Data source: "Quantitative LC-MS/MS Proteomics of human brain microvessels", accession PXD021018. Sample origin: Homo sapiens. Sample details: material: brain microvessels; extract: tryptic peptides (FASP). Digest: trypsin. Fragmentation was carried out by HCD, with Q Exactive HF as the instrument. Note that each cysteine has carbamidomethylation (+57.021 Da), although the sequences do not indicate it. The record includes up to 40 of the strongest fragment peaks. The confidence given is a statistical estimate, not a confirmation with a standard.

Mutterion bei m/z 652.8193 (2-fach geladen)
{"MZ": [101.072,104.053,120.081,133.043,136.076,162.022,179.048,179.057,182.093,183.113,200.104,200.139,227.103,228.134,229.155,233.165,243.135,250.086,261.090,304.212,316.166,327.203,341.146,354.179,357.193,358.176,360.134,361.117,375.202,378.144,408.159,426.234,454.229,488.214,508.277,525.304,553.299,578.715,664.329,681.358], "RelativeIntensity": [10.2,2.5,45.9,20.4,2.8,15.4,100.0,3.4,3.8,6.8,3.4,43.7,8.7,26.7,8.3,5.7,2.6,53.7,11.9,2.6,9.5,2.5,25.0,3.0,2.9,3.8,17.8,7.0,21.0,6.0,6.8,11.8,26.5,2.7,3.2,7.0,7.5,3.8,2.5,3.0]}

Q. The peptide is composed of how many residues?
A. The peptide is 11 residues long.

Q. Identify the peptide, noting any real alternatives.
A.
1. NLFPENLVQAC (prob. 99%)

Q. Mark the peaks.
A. 101.07 [Q immonium], 120.08 [F immonium], 133.04 [C(cam) immonium], 179.05 [y1], 200.10 [int. QA], 200.14 [a2], 227.10 [int. PE], 228.13 [b2], 250.09 [y2], 327.20 [int. NLV], 341.15 [int. PEN], 357.19 [b3-H2O], 358.18 [b3-NH3], 360.13 [y3-H2O], 361.12 [y3-NH3], 375.20 [b3], 378.14 [y3], 454.23 [int. PENL], 488.21 [int. FPEN], 553.30 [int. PENLV], 681.36 [int. PENLVQ]